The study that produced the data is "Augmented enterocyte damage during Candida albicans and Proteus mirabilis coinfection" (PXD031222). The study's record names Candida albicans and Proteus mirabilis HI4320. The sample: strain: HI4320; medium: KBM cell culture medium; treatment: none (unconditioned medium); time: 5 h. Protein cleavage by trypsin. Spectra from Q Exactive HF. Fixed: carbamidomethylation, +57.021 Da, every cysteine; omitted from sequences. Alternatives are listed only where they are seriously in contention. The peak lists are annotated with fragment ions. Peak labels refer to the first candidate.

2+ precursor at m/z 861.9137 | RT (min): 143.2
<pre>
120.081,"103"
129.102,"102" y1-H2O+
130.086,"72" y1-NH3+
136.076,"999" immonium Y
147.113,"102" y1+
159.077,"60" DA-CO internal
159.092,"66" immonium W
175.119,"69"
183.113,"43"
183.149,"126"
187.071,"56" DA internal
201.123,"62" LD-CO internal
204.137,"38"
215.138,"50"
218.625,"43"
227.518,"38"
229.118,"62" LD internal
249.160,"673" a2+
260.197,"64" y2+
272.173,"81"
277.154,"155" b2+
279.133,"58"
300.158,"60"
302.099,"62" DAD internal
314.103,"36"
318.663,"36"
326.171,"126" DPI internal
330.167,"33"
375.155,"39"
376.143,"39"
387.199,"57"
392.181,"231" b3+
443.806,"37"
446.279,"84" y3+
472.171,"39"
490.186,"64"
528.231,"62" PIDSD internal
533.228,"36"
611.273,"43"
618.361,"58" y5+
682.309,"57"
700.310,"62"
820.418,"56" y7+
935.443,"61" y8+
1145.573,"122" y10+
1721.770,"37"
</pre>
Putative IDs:
* YLDADPIDSDTAWLK (confidence 0.99)
PTMs: none
Precursor mass error: -1.2 ppm
Share of listed intensity explained: 72%
Bond coverage: 9 of 14
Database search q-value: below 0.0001
Taxon: Proteus mirabilis
Precursor neutral mass: 1721.813 Da
Stretches of unproven order: Y1-L2, A4-D5, P6-I7, S9-D10, T11-A12